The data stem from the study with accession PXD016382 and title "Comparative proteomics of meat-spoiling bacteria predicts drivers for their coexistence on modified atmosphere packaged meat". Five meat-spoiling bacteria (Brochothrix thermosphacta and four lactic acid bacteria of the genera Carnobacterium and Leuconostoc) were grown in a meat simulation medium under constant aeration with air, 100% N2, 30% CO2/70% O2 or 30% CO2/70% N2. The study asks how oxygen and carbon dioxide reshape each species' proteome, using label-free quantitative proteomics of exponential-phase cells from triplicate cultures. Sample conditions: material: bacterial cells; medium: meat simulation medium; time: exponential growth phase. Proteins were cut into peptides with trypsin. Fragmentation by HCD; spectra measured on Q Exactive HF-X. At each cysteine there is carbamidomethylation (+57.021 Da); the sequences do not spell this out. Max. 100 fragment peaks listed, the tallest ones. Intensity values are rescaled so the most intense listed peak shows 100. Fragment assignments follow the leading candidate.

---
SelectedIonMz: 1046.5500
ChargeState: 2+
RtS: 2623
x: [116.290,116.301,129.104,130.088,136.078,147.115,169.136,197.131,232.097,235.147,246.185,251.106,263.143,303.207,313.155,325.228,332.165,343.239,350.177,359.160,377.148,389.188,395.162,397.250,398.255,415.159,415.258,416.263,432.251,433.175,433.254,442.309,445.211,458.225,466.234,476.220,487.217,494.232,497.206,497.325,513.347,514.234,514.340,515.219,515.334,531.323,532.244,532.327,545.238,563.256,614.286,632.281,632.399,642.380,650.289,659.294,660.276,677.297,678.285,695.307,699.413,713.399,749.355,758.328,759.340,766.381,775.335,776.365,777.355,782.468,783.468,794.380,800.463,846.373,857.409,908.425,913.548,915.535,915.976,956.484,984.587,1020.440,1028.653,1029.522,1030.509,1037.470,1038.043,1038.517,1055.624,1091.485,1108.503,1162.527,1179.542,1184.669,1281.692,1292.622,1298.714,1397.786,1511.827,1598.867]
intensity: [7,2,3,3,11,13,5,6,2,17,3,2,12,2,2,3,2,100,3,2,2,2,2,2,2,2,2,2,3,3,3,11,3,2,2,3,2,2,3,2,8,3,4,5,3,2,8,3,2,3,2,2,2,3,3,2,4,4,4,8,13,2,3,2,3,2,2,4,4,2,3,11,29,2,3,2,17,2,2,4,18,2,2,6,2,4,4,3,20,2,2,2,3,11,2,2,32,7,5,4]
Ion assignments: y1-H2O at 129.104, y1-NH3 at 130.088, immonium Y at 136.078, y1 at 147.115, int. VP-CO at 169.136, int. VP at 197.131, int. SGS at 232.097, a2 at 235.147, y2 at 246.185, int. YS at 251.106, b2 at 263.143, y3-H2O at 325.228, b3-H2O at 332.165, y3 at 343.239, b3 at 350.177, int. TGEA at 359.160, b4-H2O at 389.188, int. YSGS at 395.162, y4 at 442.309, a5 at 466.234, b5-H2O at 476.220, b5 at 494.232, y5 at 513.347, b6-H2O at 563.256, b7-H2O at 677.297, b7-NH3 at 678.285, b7 at 695.307, y7 at 699.413, a8 at 766.381, b8-H2O at 776.365, b8-NH3 at 777.355, b8 at 794.380, y8 at 800.463, b9 at 908.425, y9 at 913.548, y10 at 984.587, b10-NH3 at 1020.440, b10 at 1037.470, y11 at 1055.624, b11-NH3 at 1091.485, b11 at 1108.503, b12-NH3 at 1162.527, b12 at 1179.542, y12 at 1184.669, y13-NH3 at 1281.692, b13 at 1292.622, y13 at 1298.714, y14 at 1397.786, y15 at 1511.827, y16 at 1598.867
Best candidate: VYSGSSNVNEAAITGEAVPVK (0.99)
Modified residues: none
Explained intensity: 76%
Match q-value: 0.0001
Precursor neutral mass: 2091.085 Da
Order not fixed by the main ion series: V1-Y2, G4-S5, G15-E16